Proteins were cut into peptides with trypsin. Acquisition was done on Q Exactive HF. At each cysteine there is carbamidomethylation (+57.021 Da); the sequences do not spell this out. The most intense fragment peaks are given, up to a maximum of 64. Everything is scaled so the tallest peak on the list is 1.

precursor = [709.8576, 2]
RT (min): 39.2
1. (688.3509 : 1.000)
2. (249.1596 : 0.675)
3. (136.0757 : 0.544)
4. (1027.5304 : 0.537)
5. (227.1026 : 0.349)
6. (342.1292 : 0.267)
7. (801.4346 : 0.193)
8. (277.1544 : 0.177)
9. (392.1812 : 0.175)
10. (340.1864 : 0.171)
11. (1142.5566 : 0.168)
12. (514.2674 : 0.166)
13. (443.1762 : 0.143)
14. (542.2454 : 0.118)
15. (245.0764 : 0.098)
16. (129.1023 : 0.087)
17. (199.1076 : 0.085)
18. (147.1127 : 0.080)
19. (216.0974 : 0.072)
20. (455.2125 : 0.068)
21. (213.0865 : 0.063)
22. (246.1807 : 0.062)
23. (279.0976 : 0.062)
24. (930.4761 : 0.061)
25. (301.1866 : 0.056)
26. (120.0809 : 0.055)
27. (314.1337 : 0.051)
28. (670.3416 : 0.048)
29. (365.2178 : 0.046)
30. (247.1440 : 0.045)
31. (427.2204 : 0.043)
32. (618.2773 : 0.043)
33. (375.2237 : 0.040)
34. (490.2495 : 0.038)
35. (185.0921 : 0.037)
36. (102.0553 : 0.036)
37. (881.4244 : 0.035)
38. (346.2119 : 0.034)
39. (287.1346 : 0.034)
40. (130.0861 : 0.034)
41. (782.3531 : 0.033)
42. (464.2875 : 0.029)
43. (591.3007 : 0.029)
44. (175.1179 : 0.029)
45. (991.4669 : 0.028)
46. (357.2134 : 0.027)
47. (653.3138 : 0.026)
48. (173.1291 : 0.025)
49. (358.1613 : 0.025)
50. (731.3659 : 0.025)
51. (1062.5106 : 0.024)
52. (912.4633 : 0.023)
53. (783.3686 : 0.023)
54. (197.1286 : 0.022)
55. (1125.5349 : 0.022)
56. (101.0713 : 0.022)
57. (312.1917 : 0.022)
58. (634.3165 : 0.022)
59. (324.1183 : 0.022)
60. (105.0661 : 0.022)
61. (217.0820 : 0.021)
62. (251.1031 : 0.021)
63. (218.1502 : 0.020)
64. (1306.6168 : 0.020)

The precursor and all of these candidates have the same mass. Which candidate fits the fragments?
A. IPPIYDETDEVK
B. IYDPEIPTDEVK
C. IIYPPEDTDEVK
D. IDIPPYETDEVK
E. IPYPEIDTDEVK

B

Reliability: 99%
Fragment matches:
ion	m/z
y1 +K	147.1127
y2 +V	246.1807
y3 +E	375.2237
y4 +D	490.2495
y5 +T	591.3007
y6 +P	688.3509
y7 +I	801.4346
y8 +E	930.4761
y9 +P	1027.5304
y9(2+)	514.2674
y10 +D	1142.5566
y11(2+) +Y	653.3138
b2 +IY	277.1544
b3 +D	392.1812
b5 +PE	618.2773
b6 +I	731.3659
y1-18	129.1023
y1-17	130.0861
y3-18	357.2134
y6-18	670.3416
y8-18	912.4633
y10-17	1125.5349
a2	249.1596
int(DP-28)	185.0921
int(PT)	199.1076
int(DP)	213.0865
int(TD)	217.0820
int(PE)	227.1026
int(YD-28)	251.1031
int(YD)	279.0976
int(IPT)	312.1917
int(PTD)	314.1337
int(DPE-18)	324.1183
int(PEI)	340.1864
int(DPE)	342.1292
int(IPTD)	427.2204
int(PTDE)	443.1762
int(DPEI)	455.2125
int(PTDEV)	542.2454
immonium E	102.0553
immonium Y	136.0757
Probable second peptide in the scan: DELADEIANSASGK (2+, m/z 710.33): b2 245.0764, b3 358.1613, y7 634.3165, y10 991.4669, y11 1062.5106